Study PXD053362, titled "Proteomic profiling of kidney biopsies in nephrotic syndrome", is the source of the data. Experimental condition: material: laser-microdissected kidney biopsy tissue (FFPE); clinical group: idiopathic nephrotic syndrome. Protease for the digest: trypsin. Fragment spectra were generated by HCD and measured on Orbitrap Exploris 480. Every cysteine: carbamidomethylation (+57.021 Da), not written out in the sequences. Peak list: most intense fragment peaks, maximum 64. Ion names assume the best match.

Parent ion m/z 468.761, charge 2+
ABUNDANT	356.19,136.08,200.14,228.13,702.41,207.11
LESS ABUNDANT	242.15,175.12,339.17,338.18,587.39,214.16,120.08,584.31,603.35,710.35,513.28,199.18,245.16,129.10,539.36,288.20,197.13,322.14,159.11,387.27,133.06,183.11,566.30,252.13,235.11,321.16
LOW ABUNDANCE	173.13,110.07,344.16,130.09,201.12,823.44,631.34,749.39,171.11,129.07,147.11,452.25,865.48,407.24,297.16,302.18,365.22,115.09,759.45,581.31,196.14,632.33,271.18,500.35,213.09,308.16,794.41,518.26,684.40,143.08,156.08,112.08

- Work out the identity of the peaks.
  - imm Y, 136.08
- y6, 702.41
- a2, 207.11
- y1, 175.12
- y5, 587.39
- y2, 288.20
- a3, 322.14
- y3, 387.27
- b2, 235.11
- y7, 865.48
- y2-NH3, 271.18
- y4, 500.35
- y6-H2O, 684.40

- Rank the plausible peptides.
  AYDSLVIR
Confidence: 99%
Alternatives: none

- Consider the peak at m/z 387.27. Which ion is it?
  It is y3 at m/z 387.27: the last 3 residues (VIR), charge 1+.

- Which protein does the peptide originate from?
  Cubilin (CUBN, O60494), residues 2033 to 2040.

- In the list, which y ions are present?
  y1, y2, y3, y4, y5, y6 and y7.

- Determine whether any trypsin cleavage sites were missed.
  There are none.